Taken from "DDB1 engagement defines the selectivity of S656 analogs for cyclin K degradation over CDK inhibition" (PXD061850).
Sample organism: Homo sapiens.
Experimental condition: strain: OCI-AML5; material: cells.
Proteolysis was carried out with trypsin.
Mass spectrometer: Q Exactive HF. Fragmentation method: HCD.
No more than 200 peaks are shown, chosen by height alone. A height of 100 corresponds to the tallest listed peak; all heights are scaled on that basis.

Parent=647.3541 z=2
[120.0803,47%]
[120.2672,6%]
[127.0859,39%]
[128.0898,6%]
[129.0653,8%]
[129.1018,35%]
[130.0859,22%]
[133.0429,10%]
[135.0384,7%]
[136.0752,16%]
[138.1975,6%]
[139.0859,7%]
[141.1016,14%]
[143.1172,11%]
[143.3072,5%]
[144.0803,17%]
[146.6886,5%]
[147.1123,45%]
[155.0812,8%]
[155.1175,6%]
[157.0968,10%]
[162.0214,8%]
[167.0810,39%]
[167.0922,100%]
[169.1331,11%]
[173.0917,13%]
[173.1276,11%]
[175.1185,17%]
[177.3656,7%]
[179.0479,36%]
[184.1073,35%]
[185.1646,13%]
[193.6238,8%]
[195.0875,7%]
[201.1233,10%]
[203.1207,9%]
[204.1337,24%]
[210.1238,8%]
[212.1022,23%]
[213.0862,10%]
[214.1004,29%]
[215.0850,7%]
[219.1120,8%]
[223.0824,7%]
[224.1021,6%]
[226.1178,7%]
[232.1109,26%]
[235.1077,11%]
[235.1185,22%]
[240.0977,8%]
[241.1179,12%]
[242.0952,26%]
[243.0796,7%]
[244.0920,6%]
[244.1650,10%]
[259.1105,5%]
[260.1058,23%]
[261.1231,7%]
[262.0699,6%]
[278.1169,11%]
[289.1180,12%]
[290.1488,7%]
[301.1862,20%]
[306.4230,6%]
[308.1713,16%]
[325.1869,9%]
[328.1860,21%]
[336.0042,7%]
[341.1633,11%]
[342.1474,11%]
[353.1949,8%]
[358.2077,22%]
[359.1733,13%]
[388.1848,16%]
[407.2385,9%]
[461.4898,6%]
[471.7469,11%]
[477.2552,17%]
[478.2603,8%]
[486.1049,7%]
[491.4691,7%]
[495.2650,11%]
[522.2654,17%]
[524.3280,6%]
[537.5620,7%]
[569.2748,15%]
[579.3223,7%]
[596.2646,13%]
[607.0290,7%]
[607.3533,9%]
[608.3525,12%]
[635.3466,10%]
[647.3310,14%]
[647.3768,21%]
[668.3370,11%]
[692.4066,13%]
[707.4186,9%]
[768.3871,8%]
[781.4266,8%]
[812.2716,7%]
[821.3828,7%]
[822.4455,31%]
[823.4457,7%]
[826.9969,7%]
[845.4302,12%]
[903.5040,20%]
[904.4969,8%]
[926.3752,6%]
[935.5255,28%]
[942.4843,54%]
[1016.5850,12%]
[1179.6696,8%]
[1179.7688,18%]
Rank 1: QMVIDVLH[Carbamidomethyl]PGK
Assignment confidence: 75%
Alternatives: none of these (prob. 25%)
Neutral mass: 1292.694 Da
Peak annotations:
m/z 147.11: y_1+
m/z 204.13: y_2+
m/z 301.19: y_3+
m/z 495.27: y_4+
m/z 608.35: y_5+
m/z 707.42: y_6+
m/z 822.45: y_7+
m/z 935.53: y_8+
m/z 260.11: b_2+
m/z 359.17: b_3+
m/z 129.10: y_1-H2O+
m/z 130.09: y_1-NH3+
m/z 477.26: y_4-H2O+
m/z 1016.59: y_9-H2O+
m/z 242.10: b_2-H2O+
m/z 243.08: b_2-NH3+
m/z 341.16: b_3-H2O+
m/z 342.15: b_3-NH3+
m/z 569.27: b_5-H2O+
m/z 668.34: b_6-H2O+
m/z 781.43: b_7-H2O+
m/z 232.11: a_2+
m/z 328.19: internal VID
m/z 407.24: internal VLH[Carbamidomethyl]
m/z 522.27: internal DVLH[Carbamidomethyl]
m/z 478.26: y_4-H2O+ iso1
m/z 823.45: y_7+ iso1